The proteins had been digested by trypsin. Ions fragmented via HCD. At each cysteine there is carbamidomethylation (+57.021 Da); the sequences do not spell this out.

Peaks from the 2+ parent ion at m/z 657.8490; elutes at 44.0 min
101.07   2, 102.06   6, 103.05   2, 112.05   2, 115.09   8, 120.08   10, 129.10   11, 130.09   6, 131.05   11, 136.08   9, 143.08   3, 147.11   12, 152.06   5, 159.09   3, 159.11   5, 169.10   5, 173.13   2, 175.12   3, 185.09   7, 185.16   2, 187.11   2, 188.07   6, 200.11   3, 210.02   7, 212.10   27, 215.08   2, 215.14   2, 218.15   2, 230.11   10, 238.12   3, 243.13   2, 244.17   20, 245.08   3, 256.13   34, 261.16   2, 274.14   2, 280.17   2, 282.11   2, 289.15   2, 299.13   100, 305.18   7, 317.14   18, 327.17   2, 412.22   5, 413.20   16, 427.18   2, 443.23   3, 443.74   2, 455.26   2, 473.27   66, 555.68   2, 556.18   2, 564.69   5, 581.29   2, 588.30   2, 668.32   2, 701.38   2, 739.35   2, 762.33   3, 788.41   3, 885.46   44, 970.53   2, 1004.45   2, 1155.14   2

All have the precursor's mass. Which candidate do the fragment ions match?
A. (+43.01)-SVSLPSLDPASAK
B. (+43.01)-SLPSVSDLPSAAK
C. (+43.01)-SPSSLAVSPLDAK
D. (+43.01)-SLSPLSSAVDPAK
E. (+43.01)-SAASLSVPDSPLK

The answer is A, (+43.01)-SVSLPSLDPASAK. How many b and y ions does each candidate match? 12 for A, 6 for B, 3 for C, 4 for D and 2 for E.

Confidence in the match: 99%
Peaks accounted for: 103.05 a1+, 129.10 y1-H2O+, 130.09 y1-NH3+, 131.05 b1+, 147.11 y1+, 159.11 int(VS-CO), 169.10 int(PA), 185.09 int(PS), 187.11 int(VS), 212.10 b2-H2O+, 218.15 y2+, 230.11 b2+, 238.12 int(PAS-H2O), 256.13 int(PAS), 289.15 a3+, 299.13 b3-H2O+, 305.18 y3+, 317.14 b3+, 327.17 int(PASA), 412.22 b4-H2O+, 413.20 int(PSLD), 443.23 y9++, 455.26 y5-H2O+, 473.27 y5+, 581.29 int(PSLDPA), 588.30 y6+, 701.38 y7+, 788.41 y8+, 885.46 y9+